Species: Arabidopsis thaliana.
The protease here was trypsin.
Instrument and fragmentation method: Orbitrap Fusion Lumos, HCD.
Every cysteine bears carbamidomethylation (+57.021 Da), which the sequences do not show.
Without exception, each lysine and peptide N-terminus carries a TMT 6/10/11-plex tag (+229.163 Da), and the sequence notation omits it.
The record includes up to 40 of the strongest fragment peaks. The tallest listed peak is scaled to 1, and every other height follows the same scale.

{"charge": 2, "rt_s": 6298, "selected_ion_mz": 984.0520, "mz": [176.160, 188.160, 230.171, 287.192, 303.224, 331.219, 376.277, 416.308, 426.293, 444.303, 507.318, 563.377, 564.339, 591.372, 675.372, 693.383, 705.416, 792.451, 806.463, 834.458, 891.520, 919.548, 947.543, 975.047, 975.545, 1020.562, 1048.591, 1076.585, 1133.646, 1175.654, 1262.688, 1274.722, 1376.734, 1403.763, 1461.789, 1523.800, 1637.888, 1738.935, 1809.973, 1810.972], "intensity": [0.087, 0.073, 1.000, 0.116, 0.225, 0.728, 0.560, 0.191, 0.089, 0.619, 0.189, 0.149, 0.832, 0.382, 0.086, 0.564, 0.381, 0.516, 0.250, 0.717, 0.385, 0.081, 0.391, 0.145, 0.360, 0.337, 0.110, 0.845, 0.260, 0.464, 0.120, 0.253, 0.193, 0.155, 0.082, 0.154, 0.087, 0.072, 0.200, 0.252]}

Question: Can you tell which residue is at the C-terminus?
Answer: Lysine (K)

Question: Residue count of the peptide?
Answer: Residue count: 13.

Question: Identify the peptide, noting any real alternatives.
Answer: TLFNELEVVEGMK (99%)

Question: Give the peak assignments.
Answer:
- 230.171: intact tag
- 1076.585: b7
- 564.339: y3
- 331.219: b1
- 834.458: b5
- 444.303: b2
- 693.383: y4
- 376.277: y1
- 792.451: y5
- 1175.654: b8
- 947.543: b6
- 891.520: y6
- 591.372: b3
- 705.416: b4
- 975.545: precursor-NH3++
- 1020.562: y7
- 1133.646: y8
- 1274.722: b9
- 806.463: a5
- 303.224: a1
- 1376.734: y10
- 416.308: a2
- 507.318: y2
- 1403.763: b10
- 1523.800: y11
- 563.377: a3
- 975.047: precursor-H2O++
- 1262.688: y9
- 1048.591: a7
- 426.293: b2-H2O
- 675.372: y4-H2O
- 919.548: a6

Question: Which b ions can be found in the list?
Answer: b1, b2, b3, b4, b5, b6, b7, b8, b9 and b10.

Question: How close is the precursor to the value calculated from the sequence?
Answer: That is an error of +2.2 ppm, since the calculated m/z is 984.0498.

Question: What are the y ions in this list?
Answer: y1, y2, y3, y4, y5, y6, y7, y8, y9, y10 and y11.

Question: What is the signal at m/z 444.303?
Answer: It is b2 at m/z 444.303: the first 2 residues (TL), charge 1+.